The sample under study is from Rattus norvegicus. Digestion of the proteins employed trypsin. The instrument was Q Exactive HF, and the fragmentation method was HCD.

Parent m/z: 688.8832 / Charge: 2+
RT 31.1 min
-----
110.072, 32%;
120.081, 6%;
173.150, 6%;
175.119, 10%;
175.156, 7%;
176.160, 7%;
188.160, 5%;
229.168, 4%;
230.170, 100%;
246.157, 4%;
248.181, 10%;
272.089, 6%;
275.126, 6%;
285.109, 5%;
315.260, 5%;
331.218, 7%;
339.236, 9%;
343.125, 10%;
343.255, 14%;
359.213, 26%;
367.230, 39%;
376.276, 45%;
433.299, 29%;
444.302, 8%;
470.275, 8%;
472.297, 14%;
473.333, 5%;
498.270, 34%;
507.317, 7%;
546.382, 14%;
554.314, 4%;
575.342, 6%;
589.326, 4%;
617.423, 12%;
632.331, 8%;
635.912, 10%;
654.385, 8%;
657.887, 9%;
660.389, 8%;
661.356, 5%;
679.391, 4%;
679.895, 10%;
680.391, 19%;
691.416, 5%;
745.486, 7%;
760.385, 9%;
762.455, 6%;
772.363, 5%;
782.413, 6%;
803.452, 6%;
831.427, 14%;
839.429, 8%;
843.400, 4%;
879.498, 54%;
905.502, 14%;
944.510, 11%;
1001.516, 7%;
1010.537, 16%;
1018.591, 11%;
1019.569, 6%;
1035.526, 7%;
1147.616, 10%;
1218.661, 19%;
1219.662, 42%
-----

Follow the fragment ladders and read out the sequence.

The precursor sits at m/z 688.8832 with charge 2+, so the neutral mass is 1375.752 Da.

Starting from water plus a proton (19.018), the y series reads from the C-terminus:
y1 376.276: +357.258 = K(+229.16)
y2 507.317: +131.041 = M
y3 654.385: +147.068 = F
y5 879.498: +225.113 = a mass that would fit P + Q
y6 1010.537: +131.039 = M
What is left from the last y ion to MH+: 366.22 = H with the terminal +229.16

b series, reading in from the N-terminus, initial value a proton (1.007):
b1 367.230: +366.223 = H with the terminal +229.16
b2 498.270: +131.040 = M

These singly charged ions give only part of the sequence: [+229.1629]-HM[gap 225.113]FMK[+229.1629].

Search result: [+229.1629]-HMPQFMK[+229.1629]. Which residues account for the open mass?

- PQ: calculated 225.111, observed 225.113
The peptide's calculated mass is 1375.751 Da.

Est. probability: 0.95
Peak assignments: H immonium 110.072; F immonium 120.081; intact tag 230.170; a1 339.236; b1 367.230; y1 376.276; a2 470.275; b2 498.270; y2 507.317; y3 654.385; y5 879.498; y6 1010.537
Looks chimeric with: [+229.1629]-EIC[+57.0215]QAIGK[+229.1629], 2+, precursor 688.90. Ions: y2 433.299; b2 472.297; y3 546.382; y4 617.423; b3 632.331; b4 760.385; b5 831.427; y6 905.502; b6 944.510; y7 1018.591